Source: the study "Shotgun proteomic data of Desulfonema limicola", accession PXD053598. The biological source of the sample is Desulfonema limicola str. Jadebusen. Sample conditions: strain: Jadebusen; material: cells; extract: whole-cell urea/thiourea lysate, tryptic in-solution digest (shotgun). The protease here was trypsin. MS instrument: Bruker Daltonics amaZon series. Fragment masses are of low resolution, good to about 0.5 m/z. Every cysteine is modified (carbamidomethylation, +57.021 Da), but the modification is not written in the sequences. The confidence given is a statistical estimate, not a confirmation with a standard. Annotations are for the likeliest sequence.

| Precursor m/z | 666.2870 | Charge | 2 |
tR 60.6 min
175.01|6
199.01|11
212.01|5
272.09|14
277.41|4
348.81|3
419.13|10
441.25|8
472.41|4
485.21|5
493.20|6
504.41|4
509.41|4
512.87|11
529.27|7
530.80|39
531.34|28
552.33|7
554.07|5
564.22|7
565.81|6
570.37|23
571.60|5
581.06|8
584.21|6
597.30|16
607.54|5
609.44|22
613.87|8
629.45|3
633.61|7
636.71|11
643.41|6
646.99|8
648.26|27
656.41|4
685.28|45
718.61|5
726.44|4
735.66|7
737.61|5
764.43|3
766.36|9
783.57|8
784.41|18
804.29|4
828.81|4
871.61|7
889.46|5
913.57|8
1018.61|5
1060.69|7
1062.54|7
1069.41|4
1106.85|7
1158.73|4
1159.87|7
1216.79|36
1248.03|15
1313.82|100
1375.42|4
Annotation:
175.01 y1+
441.25 y3+
570.37 y4+
685.28 y5+
784.41 y6+
913.57 y7+
1060.69 y8+
530.80 y8++
1216.79 y10+
272.09 b3+
419.13 b4+
552.33 y4-H2O+
766.36 y6-H2O+
629.45 b6-H2O+
Likeliest peptide: DGVFEVDEEHR, probability 99%
Mods: none | Formula: C56H82N16O22 | Monoisotopic mass: 1330.5790 Da | Precursor error: -14.6 ppm | Share of listed intensity explained: 34% | Backbone bonds with an ion: 8 of 10 | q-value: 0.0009 | Stretches of unproven order: G2-V3, E9-H10